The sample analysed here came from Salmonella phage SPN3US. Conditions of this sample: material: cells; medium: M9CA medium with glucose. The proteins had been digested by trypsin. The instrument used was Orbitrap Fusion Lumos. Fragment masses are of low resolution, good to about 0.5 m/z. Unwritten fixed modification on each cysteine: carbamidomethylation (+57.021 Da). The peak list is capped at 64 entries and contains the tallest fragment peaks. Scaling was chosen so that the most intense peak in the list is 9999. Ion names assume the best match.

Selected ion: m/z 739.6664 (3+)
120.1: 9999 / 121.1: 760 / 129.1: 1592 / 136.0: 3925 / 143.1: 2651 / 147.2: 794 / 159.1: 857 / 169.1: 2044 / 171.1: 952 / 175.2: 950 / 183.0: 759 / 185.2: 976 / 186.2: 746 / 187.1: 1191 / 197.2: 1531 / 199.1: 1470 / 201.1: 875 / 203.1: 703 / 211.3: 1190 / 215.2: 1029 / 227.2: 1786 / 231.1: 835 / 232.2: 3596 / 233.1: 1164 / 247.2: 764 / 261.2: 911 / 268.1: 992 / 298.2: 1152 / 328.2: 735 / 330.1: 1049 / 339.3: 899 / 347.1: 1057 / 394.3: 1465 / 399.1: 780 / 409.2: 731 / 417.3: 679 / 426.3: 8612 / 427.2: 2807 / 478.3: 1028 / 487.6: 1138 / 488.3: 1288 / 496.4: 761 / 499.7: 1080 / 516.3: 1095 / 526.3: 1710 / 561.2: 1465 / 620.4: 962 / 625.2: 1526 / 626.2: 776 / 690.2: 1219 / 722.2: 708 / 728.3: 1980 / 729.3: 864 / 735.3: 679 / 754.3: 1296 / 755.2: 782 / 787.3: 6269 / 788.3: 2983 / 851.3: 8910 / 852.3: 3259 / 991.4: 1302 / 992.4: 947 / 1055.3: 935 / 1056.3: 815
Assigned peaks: imm(F) at 120.1; y7 at 851.3; y7(2+) at 426.3; imm(Y) at 136.0; y2 at 232.2; y7+i at 852.3; a2 at 143.1; y5 at 625.2; y6 at 754.3; y8(2+) at 499.7; y3 at 347.1; y3-17 at 330.1; y4 at 478.3; b3 at 268.1; b2 at 171.1; y1 at 175.2; y9 at 1055.3; y6+i at 755.2; y5+i at 626.2
Best hit: GLPVTEVSDYTGFPEM[+15.9949]MDGR
How sure: high
Could also be: GLPVTEVSDYTGFPEMM[+15.9949]DGR, very low
Modifications: oxidation on M16
Molecular formula: C95H145N23O34S2
Calculated mass: 2215.9766 Da
Mass error: +0.4 ppm
Intensity explained: 48%
Backbone bonds with an ion: 11 of 19
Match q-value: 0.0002
Neutral mass: 2215.977 Da
Residues the ladder does not order: G1-L2, V4-T11